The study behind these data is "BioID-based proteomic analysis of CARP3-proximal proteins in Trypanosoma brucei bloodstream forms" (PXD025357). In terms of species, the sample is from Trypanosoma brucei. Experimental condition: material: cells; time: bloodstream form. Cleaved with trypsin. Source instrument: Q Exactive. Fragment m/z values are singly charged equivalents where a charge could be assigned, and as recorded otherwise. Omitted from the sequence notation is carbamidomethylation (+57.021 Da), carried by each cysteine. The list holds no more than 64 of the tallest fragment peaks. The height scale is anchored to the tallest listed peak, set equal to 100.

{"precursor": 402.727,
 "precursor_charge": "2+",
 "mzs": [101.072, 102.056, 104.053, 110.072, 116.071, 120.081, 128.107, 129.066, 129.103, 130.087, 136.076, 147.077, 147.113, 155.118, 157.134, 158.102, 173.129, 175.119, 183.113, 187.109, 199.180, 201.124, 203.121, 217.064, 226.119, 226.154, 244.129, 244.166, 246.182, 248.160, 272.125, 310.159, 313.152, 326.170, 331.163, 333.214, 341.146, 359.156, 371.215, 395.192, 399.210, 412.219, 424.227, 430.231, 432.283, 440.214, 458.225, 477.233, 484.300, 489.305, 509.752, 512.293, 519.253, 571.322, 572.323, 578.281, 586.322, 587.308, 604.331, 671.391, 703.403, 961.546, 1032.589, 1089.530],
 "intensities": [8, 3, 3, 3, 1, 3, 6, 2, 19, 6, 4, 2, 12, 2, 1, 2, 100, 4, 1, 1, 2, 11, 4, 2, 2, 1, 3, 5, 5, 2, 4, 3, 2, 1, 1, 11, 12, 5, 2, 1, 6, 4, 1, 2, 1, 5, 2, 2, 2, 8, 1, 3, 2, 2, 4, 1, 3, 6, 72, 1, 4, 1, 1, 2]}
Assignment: TVDGVSVK
Chance of being right: 0.99
Formula: C34H61N9O13
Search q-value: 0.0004
Order taken from the database: none
Labelled peaks: 173.13 a2, 604.33 y6, 129.10 y1-H2O, 147.11 y1, 201.12 b2, 333.21 y3, 489.31 y5, 587.31 y6-NH3, 130.09 y1-NH3, 246.18 y2, 359.16 int(DGVS), 703.40 y7, 272.13 int(VDG), 586.32 y6-H2O, 244.13 int(GVS), 226.12 int(GVS-H2O), 183.11 b2-H2O, 187.11 int(VS), 432.28 y4